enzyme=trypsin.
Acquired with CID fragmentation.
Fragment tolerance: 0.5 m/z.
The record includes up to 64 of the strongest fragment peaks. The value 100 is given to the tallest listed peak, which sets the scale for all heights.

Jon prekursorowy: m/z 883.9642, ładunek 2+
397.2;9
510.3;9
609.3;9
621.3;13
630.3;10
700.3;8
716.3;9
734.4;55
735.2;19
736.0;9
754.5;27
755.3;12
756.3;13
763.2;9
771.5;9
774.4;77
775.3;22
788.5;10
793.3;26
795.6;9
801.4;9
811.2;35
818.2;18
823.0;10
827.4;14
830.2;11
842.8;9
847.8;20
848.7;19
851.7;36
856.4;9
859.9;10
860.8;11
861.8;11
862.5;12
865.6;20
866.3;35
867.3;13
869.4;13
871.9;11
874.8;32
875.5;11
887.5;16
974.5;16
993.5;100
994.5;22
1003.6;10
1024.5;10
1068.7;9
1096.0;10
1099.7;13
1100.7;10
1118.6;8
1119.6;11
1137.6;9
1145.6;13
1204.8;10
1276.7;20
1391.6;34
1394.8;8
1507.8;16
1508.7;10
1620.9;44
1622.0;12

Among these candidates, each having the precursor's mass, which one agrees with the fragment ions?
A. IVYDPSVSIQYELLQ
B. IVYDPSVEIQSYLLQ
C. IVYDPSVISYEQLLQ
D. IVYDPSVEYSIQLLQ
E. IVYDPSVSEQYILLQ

Option C. The matched b and y ions number 10 for A, 7 for B, 12 for C, 7 for D and 9 for E.

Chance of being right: 99%
Peak annotations:
y5	630.3
b7-H2O	756.3
b7	774.4
y6	793.3
y7-H2O	862.5
b8-H2O	869.4
precursor-H2O 2+	874.8
b8	887.5
b9	974.5
y8	993.5
y8 M+1	994.5
b10-H2O	1119.6
b10	1137.6
y11	1276.7
y12	1391.6
b12	1394.8
b13	1507.8
b13 M+1	1508.7
b14	1620.9
b14 M+1	1622.0